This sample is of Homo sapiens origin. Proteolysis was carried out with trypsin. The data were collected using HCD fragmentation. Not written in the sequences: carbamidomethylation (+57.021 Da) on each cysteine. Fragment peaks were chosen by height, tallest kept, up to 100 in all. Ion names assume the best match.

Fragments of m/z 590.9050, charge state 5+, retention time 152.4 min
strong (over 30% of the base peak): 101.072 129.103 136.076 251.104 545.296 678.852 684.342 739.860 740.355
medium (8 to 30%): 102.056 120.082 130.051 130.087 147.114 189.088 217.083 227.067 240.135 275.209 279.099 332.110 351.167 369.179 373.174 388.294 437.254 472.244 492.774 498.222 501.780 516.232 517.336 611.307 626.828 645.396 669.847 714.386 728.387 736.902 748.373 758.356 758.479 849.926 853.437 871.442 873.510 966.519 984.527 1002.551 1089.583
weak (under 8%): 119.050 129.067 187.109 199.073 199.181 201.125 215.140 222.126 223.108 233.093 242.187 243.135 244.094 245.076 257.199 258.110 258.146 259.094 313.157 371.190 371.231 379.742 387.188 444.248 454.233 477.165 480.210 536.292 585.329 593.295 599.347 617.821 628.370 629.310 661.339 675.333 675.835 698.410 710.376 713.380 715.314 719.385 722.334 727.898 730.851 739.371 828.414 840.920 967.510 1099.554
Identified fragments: 101.07 is Q immonium | 102.06 is a1 | 129.10 is y1-18 | 130.09 is y1-17 | 136.08 is Y immonium | 147.11 is y1 | 189.09 is internal SE-28 | 199.07 is internal SE-18 | 215.14 is internal EL-28 | 217.08 is internal SE | 223.11 is internal YS-28 | 227.07 is internal ED-18 | 233.09 is internal YS-18 | 240.14 is b2-18 | 242.19 is internal LK | 243.14 is internal EL | 244.09 is internal QD | 245.08 is internal ED | 251.10 is internal YS | 257.20 is y2-18 | 258.11 is internal QE | 258.15 is b2 | 259.09 is internal EE | 275.21 is y2 | 279.10 is internal DY | 332.11 is internal SED | 369.18 is b3-18 | 371.23 is y6-17^2 | 373.17 is internal KED | 379.74 is y6^2 | 387.19 is b3 | 388.29 is y3 | 437.25 is y7^2 | 472.24 is internal KEDV | 492.77 is b8^2 | 498.22 is b4-18 | 501.78 is y8^2 | 516.23 is b4 | 517.34 is y4 | 536.29 is y9-18^2 | 545.30 is y9^2 | 611.31 is b5-18 | 617.82 is y10-18^2 | 626.83 is y10^2 | 628.37 is y5-17 | 629.31 is b5 | 645.40 is y5 | 669.85 is b11-18^2 | 675.33 is y11-18^2 | 675.84 is y11-17^2 | 678.85 is b11^2 | 684.34 is y11^2 | 719.39 is b12-18^2 | 728.39 is b12^2 | 739.37 is y12-18^2 | 739.86 is y12-17^2 | 740.36 is b6-18 | 748.37 is y12^2 | 758.36 is b6 | 758.48 is y6 | 840.92 is b14-18^2 | 849.93 is b14^2 | 853.44 is b7-18 | 871.44 is b7 | 873.51 is y7 | 966.52 is b8-18 | 967.51 is b8-17 | 984.53 is b8 | 1002.55 is y8 | 1089.58 is y9
Match: EKEELELLKEDVQDYSEDLQEIKK (99%)
Chemical formula: C128H208N30O49
Theoretical neutral mass: 2949.4706 Da
Error: +6.1 ppm
Backbone bonds with an ion: 20 of 23
Protein match: Mitochondrial proton/calcium exchanger protein (LETM1, O95202)
Taxon: Homo sapiens
Precursor neutral mass: 2949.489 Da